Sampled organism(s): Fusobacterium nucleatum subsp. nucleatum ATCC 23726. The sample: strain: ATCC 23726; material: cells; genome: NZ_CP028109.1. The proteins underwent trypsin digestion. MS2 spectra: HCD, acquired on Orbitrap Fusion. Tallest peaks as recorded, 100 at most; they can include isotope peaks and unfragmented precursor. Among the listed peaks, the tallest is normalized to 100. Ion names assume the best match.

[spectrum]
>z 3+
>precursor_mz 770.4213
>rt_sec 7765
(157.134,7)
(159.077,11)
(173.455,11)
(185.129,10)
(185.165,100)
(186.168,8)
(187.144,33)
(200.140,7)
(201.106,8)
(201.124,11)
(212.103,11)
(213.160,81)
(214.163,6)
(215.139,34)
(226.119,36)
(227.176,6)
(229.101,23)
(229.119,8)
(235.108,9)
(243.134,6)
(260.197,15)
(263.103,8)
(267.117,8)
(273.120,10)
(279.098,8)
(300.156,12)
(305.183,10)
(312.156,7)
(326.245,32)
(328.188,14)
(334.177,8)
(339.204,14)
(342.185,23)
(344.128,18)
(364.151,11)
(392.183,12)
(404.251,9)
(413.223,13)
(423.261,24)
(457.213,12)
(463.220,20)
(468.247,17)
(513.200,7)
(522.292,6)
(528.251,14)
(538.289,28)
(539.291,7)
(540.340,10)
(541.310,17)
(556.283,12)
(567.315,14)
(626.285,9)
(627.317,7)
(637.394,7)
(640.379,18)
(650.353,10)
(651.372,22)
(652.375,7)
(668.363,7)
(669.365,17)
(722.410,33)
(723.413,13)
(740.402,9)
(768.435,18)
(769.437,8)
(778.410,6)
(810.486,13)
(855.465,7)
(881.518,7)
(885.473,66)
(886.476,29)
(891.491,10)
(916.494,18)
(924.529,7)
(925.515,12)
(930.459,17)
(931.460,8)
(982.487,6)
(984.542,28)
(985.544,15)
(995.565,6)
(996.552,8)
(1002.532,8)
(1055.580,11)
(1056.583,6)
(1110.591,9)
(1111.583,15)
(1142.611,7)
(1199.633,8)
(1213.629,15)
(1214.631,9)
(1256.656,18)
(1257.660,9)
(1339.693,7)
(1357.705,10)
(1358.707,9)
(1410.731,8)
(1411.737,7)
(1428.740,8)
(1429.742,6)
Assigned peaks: y2 +LK = 260.20, y3 +Y = 423.26, y4 +D = 538.29, y5 +I = 651.37, y6 +A = 722.41, y7 +Y = 885.47, y8 +V = 984.54, y9 +A = 1055.58, y10 +S = 1142.61, y11 +G = 1199.63, y12 +G = 1256.66, y13 +T = 1357.71, y14 +A = 1428.74, b2 +VI = 213.16, b3 +L = 326.25, b5 +VD = 540.34, b6 +P = 637.39, b7 +M = 768.44, b8 +L = 881.52, y13-H2O = 1339.69, y14-H2O = 1410.73, a2 = 185.17, internal-GGSA = 273.12, internal-AID = 300.16, internal-VDP = 312.16, internal-LVD = 328.19, internal-AVY = 334.18, internal-PML = 342.19, internal-DPM = 344.13, internal-IDY = 392.18, internal-PMLA = 413.22, internal-DPML = 457.21, internal-YAID = 463.22, a2 M+1 = 186.17, b2 M+1 = 214.16, y4 M+1 = 539.29, y5 M+1 = 652.38, y6 M+1 = 723.41, b7 M+1 = 769.44, y7 M+1 = 886.48, y8 M+1 = 985.54, y9 M+1 = 1056.58, y12 M+1 = 1257.66, y13 M+1 = 1358.71, y14-H2O M+1 = 1411.74, y14 M+1 = 1429.74
First choice: VILVDPMLATGGSAVYAIDYLK
Confidence: 0.99
Formula: C107H173N23O31S
Monoisotopic mass: 2308.2389 Da
Mass error: +1.4 ppm
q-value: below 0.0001
From protein: Uracil phosphoribosyltransferase (upp, Q8RG35)
Protein positions: 125-146
Observed mass: 2308.242 Da